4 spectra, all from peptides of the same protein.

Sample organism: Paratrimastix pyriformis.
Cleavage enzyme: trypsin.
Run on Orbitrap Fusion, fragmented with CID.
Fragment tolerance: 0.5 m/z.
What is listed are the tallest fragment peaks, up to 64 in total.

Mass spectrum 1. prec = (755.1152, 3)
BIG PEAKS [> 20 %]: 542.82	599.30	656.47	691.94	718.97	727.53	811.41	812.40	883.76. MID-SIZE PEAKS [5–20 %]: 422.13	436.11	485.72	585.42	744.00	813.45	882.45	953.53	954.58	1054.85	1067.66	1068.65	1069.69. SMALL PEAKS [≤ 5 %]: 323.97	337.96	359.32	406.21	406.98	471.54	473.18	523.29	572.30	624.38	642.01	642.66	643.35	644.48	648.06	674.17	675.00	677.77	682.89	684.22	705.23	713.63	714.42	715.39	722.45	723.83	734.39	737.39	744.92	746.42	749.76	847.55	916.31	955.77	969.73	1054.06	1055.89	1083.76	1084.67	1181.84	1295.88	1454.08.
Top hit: [+229.1629]-SK[+229.1629]PVVNINAAPAAVSGGPR
Confidence: 99%
Peak labels:
473.18 y5
572.30 y6
643.35 y7
714.42 y8
811.41 y9
406.21 y9++
882.45 y10
953.53 y11
1067.66 y12
648.06 y14++
436.11 b4++
969.73 b5
485.72 b5++
1083.76 b6
542.82 b6++
599.30 b7++
644.48 y7 isotope

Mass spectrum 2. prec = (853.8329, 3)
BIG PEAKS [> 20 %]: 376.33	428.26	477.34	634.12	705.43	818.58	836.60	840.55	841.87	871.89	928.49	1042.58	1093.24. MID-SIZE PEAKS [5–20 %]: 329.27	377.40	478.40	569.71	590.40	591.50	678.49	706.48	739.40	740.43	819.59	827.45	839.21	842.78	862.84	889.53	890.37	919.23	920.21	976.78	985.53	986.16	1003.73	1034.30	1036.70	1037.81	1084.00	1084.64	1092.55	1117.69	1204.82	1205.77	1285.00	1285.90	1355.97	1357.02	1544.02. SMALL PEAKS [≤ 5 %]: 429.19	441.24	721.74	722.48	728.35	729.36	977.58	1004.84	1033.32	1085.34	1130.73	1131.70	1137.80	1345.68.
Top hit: [+229.1629]-VVPTLTPVTFASNNALDITK[+229.1629]
Confidence: 99%
Peak labels:
376.33 y1
477.34 y2
590.40 y3
705.43 y4
818.58 y5
889.53 y6
1003.73 y7
1117.69 y8
1204.82 y9
329.27 b1
428.26 b2
739.40 b5
840.55 b6
1036.70 b8
1137.80 b9
1355.97 b11
678.49 b11++
871.89 b15++
928.49 b16++
1042.58 b18++
1092.55 b19++
634.12 b10-H2O++
919.23 b16-H2O++
976.78 b17-H2O++
1033.32 b18-H2O++
827.45 b14-H2O++ or b14-NH3++
985.53 b17++ or y7-H2O
377.40 y1 isotope
429.19 b2 isotope
478.40 y2 isotope
591.50 y3 isotope
706.48 y4 isotope
740.43 b5 isotope
819.59 y5 isotope
1004.84 y7 isotope
1037.81 b8 isotope
1205.77 y9 isotope
1357.02 b11 isotope

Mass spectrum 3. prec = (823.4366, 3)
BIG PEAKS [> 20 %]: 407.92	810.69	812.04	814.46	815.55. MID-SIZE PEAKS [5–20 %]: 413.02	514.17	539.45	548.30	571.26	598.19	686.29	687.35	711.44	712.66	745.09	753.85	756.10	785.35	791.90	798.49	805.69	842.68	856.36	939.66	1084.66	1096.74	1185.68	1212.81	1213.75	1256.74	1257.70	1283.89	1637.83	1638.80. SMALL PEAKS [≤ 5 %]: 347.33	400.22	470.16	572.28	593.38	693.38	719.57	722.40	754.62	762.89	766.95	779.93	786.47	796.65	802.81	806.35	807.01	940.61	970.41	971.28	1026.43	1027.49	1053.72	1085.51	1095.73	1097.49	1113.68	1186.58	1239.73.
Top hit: [+229.1629]-VAPTLLDSSVATNNAVDGTHTR
Confidence: 99%
Peak labels:
514.17 y4
571.26 y5
686.29 y6
785.35 y7
856.36 y8
970.41 y9
1084.66 y10
1185.68 y11
593.38 y11++
1256.74 y12
400.22 b2
598.19 b4
711.44 b5
939.66 b7
1113.68 b9
1212.81 b10
1283.89 b11
807.01 b14++
842.68 b15++
413.02 y3 or b6++
572.28 y5 isotope
687.35 y6 isotope
786.47 y7 isotope
1085.51 y10 isotope
1186.58 y11 isotope
1213.75 b10 isotope

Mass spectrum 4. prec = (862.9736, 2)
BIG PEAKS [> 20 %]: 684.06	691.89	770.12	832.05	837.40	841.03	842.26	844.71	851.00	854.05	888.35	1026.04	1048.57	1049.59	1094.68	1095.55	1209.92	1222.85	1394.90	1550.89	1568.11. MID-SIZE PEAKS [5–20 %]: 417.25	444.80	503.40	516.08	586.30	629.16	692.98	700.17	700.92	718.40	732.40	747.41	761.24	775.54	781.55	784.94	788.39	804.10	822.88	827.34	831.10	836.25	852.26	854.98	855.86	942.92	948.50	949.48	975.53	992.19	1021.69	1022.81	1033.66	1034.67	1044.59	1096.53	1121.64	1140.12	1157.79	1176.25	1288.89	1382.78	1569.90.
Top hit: [+229.1629]-TTATNGISSILFDR
Confidence: 99%
Peak labels:
837.40 y7
1121.64 y10
1222.85 y11
1394.90 y13
503.40 b3
718.40 b5
775.54 b6
975.53 b8
1288.89 b11
1550.89 b13
732.40 y6-H2O
586.30 b4-H2O
1044.59 b9-H2O
1157.79 b10-H2O
747.41 a6
854.05 precursor-H2O++

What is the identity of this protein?
Outer membrane protein (PAPYR_5865, A0ABQ8UGU1).